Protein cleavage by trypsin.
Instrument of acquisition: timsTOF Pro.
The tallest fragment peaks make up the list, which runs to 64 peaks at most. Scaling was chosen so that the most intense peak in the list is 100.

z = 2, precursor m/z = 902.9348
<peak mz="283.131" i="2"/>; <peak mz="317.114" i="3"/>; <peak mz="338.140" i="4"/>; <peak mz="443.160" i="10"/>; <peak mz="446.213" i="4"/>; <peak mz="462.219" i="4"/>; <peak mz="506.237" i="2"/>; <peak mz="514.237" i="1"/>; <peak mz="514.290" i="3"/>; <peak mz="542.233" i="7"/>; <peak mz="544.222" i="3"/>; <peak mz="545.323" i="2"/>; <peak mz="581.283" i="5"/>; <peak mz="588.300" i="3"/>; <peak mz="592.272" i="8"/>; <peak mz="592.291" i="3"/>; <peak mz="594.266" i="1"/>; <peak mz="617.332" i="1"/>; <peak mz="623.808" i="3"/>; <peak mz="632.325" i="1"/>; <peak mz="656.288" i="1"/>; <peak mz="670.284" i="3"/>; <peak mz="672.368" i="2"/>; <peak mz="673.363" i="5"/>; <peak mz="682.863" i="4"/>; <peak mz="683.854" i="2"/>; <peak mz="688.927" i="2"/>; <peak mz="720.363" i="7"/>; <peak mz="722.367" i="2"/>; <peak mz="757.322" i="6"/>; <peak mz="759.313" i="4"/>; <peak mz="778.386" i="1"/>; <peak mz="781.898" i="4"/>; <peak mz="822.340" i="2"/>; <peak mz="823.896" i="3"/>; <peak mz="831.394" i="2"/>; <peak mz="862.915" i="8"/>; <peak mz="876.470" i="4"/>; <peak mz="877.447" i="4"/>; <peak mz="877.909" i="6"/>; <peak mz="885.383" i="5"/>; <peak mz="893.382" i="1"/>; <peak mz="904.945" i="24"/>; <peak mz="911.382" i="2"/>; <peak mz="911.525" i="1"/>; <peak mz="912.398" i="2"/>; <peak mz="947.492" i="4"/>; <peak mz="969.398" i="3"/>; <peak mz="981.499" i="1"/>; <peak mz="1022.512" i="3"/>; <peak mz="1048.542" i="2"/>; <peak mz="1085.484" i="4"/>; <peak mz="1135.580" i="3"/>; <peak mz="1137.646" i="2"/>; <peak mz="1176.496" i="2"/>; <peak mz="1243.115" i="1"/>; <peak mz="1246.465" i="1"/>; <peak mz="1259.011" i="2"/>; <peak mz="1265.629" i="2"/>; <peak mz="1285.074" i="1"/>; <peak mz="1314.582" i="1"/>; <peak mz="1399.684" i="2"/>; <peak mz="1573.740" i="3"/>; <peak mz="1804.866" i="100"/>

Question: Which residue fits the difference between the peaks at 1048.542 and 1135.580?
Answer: Delta = 87.038; match: serine (S) (residue mass 87.032).

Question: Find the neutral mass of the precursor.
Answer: The expression (m/z − 1.00728) × 2 evaluates to 1803.855 Da.

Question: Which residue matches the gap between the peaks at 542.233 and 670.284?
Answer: That is a gap of 128.051, so it matches glutamine (Q) (residue mass 128.059).

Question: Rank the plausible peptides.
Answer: [Gln->pyro-Glu]-QMAEVQSTAGVKPSC[Propionamide]SK (0.99)

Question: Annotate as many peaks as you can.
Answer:
mz,ion
443.160,b4
514.237,a5
542.233,b5
592.272,y5
623.808,y12-NH3++
632.325,y12++
670.284,b6
720.363,y6
757.322,b7
781.898,y15++
876.470,y8
911.382,b9-H2O
947.492,y9
969.398,b10-NH3
1048.542,y10
1085.484,b11
1135.580,y11
1804.866,precursor

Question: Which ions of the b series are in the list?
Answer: b4, b5, b6, b7 and b11.

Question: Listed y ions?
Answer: y5, y6, y8, y9, y10, y11, y12 and y15.